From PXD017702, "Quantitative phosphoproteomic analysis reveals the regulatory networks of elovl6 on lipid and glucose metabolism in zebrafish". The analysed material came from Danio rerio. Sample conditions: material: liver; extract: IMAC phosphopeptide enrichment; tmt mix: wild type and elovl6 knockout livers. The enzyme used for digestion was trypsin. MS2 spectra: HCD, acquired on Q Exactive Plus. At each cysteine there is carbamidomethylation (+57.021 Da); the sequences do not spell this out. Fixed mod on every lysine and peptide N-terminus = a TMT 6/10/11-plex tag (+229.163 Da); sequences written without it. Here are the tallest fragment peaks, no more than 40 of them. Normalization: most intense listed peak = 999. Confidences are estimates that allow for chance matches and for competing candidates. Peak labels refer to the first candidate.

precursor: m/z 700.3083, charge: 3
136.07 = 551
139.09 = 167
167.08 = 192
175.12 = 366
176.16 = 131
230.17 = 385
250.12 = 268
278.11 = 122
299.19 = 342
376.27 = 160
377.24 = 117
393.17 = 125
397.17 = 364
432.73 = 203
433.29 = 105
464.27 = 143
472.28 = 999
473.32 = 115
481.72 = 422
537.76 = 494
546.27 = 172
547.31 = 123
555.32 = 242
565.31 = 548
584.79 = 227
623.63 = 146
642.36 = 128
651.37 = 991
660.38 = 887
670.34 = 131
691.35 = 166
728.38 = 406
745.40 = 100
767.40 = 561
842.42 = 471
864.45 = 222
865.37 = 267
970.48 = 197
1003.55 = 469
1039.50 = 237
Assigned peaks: 175.12 -> y_1 +R; 472.28 -> y_4 +PSL; 865.37 -> y_7 +PDT[+79.9663]; 481.72 -> y_8^2 +P; 377.24 -> b_1 +F; 464.27 -> b_2 +S; 565.31 -> b_3 +T; 728.38 -> b_4 +Y; 842.42 -> b_5 +N; 970.48 -> b_6 +Q; 555.32 -> y_5-H3PO4; 670.34 -> y_6-H3PO4; 767.40 -> y_7-H3PO4; 864.45 -> y_8-H3PO4; 432.73 -> y_8-H3PO4^2; 547.31 -> b_3-H2O; 1039.50 -> b_7-H3PO4; 250.12 -> int. YN-CO; 278.11 -> int. YN; 136.07 -> imm. Y; 230.17 -> intact tag
Proposed sequence: FSTYNQS[+79.9663]PPDT[+79.9663]PSLR
Est. probability: 99%
Molecular formula: C83[13C]4H134N21[15N]O34P2 | Precursor error: +0.9 ppm | Intensity explained: 56% | Backbone bonds with an ion: 10 of 14 | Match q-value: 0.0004 | Source protein: Rho family-interacting cell polarization regulator 1 isoform X1 (ripor1, A0A8M9PM75) | Protein positions: 366-380 | Protein's organism: Danio rerio | Precursor neutral mass: 2097.903 Da | Order taken from the database: P9-T11, P12-L14